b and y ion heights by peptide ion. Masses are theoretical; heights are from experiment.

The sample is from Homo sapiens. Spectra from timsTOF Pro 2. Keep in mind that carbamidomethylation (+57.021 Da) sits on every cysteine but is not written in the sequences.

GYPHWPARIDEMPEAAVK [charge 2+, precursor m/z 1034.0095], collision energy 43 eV
455.204 49 b4
614.351 76 y6
641.283 38 b5
745.391 100 y7
874.434 26 y8
989.461 60 y9
1193.585 48 b10
1258.646 45 y11
1453.668 33 b12
1679.764 43 b14

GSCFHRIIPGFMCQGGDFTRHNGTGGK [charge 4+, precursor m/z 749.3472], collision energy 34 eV
305.091 1 b3
362.203 4 y4
373.164 10 b6++
419.225 4 y5
429.706 41 b7++
452.160 6 b4
464.241 1 y9++
486.248 100 b8++
533.268 8 y6
534.774 17 b9++
537.776 10 y10++
563.285 20 b10++
589.219 4 b5
595.289 10 y11++
623.800 6 y12++
636.819 14 b11++
652.311 18 y13++
670.327 7 y7
702.339 18 b12++
716.340 18 y14++
745.320 9 b6
782.354 8 b13++
796.355 13 y15++
826.428 6 y8
846.384 9 b14++
858.404 5 b7
861.875 6 y16++
927.476 5 y9
935.410 12 y17++
960.919 7 b17++
963.920 5 y18++
971.488 38 b8
1012.447 85 y19++
1068.989 6 y20++
1074.544 7 y10
1125.531 6 y21++
1125.562 3 b10
1246.592 4 y12
1272.631 5 b11
1303.614 4 y13
1403.671 2 b12
1591.703 1 y15

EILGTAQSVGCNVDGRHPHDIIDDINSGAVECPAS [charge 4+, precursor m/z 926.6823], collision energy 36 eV
274.140 84 y3
356.218 99 b3
434.170 100 y4
563.213 72 y5
662.281 97 y6
733.319 94 y7
790.340 66 y8
877.372 55 y9
991.415 72 y10
1104.499 78 y11
1571.255 86 b30++